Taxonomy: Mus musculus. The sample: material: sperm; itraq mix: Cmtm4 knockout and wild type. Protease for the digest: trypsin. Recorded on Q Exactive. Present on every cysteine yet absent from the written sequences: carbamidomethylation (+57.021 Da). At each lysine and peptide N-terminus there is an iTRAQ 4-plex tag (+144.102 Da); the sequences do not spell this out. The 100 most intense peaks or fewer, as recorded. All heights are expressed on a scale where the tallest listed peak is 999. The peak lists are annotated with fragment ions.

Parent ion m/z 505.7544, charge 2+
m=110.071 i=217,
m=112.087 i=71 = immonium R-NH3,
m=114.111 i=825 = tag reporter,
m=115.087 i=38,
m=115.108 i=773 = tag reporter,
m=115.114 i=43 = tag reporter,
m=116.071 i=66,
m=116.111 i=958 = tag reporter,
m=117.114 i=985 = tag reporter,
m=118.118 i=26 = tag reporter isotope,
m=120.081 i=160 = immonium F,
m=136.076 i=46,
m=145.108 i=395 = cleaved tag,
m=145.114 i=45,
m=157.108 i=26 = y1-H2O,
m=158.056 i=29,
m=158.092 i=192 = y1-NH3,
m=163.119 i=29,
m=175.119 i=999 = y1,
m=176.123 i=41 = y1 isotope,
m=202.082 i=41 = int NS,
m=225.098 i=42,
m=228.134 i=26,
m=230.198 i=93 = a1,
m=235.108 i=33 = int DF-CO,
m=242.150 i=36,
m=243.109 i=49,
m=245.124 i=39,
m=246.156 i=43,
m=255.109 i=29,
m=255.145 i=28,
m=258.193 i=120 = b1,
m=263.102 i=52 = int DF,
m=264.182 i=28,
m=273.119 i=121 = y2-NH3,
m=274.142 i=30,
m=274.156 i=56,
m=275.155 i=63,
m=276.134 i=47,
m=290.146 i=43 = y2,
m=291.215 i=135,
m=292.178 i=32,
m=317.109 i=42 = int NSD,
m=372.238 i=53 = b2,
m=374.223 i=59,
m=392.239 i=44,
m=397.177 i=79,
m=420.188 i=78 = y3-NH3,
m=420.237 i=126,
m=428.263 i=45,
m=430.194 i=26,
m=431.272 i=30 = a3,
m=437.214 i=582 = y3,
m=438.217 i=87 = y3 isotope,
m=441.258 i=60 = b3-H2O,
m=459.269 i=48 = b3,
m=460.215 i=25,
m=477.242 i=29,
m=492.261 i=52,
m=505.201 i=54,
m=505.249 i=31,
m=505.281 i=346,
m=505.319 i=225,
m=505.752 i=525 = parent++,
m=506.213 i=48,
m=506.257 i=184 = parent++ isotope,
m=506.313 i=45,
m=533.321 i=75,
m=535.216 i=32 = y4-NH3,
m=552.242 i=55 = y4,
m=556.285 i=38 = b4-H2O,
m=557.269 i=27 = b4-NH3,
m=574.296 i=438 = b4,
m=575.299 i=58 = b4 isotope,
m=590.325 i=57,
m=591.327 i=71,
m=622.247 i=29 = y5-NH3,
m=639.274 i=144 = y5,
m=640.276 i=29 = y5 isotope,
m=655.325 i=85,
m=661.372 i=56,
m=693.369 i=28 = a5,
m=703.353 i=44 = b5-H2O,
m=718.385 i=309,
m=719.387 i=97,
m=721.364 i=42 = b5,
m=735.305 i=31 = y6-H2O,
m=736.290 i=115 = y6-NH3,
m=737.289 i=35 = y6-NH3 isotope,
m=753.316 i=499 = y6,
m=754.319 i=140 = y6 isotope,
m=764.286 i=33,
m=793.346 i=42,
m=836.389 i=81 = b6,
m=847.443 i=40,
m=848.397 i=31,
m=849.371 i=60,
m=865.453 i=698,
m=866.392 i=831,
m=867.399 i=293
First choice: LNSDFDR
Reliability: 99%
Elemental formula: C40[13C]3H67N12[15N]O15
Error: -0.8 ppm
Matched intensity: 65%
Bond coverage: 6 of 6
Taxon: Mus musculus
Precursor neutral mass: 1009.494 Da